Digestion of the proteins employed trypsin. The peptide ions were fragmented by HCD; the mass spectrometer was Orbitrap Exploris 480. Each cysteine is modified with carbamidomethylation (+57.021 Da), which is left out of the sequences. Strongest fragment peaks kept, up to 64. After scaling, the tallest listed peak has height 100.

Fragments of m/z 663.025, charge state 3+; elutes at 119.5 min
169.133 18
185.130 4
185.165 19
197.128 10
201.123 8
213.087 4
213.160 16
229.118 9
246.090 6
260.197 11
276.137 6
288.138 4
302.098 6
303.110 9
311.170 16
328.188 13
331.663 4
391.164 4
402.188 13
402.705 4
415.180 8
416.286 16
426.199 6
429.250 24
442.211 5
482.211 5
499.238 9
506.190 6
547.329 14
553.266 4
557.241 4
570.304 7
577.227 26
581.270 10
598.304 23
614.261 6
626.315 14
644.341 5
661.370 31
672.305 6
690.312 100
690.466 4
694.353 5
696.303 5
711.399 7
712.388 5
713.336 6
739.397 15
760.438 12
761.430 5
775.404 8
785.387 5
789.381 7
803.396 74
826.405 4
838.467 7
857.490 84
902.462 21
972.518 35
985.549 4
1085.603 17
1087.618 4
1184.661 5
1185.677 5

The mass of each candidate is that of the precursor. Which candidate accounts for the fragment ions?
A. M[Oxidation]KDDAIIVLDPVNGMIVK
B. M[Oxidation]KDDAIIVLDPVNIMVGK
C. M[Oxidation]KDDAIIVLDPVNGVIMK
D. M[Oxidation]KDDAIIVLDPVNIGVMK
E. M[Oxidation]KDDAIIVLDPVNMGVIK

E, i.e. M[Oxidation]KDDAIIVLDPVNMGVIK. The b and y ion matches total 15 for A, 15 for B, 15 for C, 15 for D and 17 for E.

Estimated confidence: 99%
Assignments:
169.133,internal-PV-CO
185.130,internal-AI
185.165,internal-IV-CO
197.128,internal-PV
201.123,internal-LD-CO
213.087,internal-DP
213.160,internal-IV
229.118,internal-LD
246.090,internal-NM
260.197,y2
276.137,b2
288.138,internal-MGV
302.098,internal-DDA
303.110,internal-NMG
311.170,internal-PVN
328.188,internal-VLD
391.164,b3
415.180,internal-DDAI
416.286,y4
426.199,internal-DPVN
429.250,y8^2
442.211,internal-PVNM
506.190,b4
547.329,y5
577.227,b5
598.304,internal-PVNMGV
626.315,b6-CH4SO
644.341,y6-NH3
661.370,y6
672.305,b6-H2O
690.312,b6
739.397,b7-CH4SO
760.438,y7
775.404,a7
785.387,b7-H2O
803.396,b7
838.467,b8-CH4SO
857.490,y8
902.462,b8
972.518,y9
1085.603,y10
1184.661,y11